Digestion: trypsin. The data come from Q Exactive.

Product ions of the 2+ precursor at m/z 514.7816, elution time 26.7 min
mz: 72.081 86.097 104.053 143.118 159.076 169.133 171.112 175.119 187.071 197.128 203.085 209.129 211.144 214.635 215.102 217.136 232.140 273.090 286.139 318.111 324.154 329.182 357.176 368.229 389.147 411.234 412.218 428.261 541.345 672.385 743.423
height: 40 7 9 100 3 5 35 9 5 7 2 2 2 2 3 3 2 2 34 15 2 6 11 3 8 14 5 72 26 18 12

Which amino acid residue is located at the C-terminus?
Arginine [R].

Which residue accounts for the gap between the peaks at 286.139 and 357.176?
Here the gap is 71.037, a match for alanine (A) with its residue mass of 71.037.

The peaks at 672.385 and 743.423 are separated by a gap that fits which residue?
It works out to 71.038, which fits alanine (A) (residue mass 71.037).

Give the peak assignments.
{"143.118": "a2", "428.261": "y4", "72.081": "Imm-V", "171.112": "b2", "286.139": "b3", "541.345": "y5", "672.385": "y6", "318.111": "internal-DAM", "411.234": "y4-17", "743.423": "y7", "357.176": "b4", "104.053": "Imm-M", "175.119": "y1", "197.128": "internal-PV", "86.097": "Imm-L/I", "329.182": "a4", "169.133": "internal-PV-28", "187.071": "internal-DA", "215.102": "internal-VD", "159.076": "internal-DA-28", "203.085": "internal-AM", "232.140": "y2", "211.144": "internal-IP"}

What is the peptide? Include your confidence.
AVDAMIPVGR (0.99)

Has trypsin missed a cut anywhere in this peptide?
The peptide contains none.

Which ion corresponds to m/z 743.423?
m/z 743.423 represents y7, namely the last 7 residues (AMIPVGR), charge 1+.

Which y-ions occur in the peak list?
y1, y2, y4, y5, y6 and y7.